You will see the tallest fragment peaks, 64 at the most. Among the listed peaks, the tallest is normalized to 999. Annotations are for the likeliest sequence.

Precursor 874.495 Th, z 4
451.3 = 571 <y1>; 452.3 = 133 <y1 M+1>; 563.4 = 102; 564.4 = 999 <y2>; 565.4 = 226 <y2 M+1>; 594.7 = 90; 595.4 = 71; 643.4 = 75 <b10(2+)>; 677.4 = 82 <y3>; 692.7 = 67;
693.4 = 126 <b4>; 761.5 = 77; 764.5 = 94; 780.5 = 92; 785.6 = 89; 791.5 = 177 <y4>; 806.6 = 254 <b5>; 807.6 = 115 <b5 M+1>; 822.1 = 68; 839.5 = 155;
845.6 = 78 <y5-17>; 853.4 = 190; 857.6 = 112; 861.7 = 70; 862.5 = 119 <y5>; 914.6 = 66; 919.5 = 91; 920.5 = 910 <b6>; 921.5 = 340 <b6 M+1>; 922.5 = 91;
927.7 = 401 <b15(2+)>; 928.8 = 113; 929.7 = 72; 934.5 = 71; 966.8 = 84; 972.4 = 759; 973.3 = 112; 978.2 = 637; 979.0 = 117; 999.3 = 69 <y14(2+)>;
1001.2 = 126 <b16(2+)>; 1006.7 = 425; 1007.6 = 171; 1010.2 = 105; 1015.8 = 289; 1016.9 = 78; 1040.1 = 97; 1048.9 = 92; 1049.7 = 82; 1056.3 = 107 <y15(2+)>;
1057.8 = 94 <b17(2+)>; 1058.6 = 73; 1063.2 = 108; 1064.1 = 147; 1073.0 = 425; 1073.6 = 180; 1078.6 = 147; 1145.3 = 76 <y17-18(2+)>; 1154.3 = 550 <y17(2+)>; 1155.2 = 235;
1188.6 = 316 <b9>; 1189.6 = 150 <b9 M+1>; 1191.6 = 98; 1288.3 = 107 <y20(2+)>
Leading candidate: [+304.2071]-ISTSLNPGNPVNNQIFLQEYVANLLK[+304.2071], probability 90%
Molecular formula: C146[13C]14H258N36[15N]4O46
Theoretical neutral mass: 3493.9430 Da
Intensity explained: 50%
Cleavages seen: 15 of 25
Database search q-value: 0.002
Protein match: Exportin-1 (XPO1, O14980)
Protein positions: 958-983
Protein's organism: Homo sapiens
Order not shown by the fragments: I1-S4, P7-N9, N13-I15, Q18-V21

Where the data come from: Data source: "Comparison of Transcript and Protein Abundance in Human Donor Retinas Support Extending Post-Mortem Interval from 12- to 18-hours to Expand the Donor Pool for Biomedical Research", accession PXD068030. The sample was obtained from Homo sapiens. Experimental condition: material: retina (macular punch inferior to fovea); mixed in multiplex: post-mortem interval 12 h and 18 h, 7 donors; fraction: high pH fraction 35% acetonitrile. Digestion: trypsin. Precursors were fragmented using CID; instrument: Orbitrap Eclipse. Fragments were measured at unit resolution, so match them within 0.5 m/z.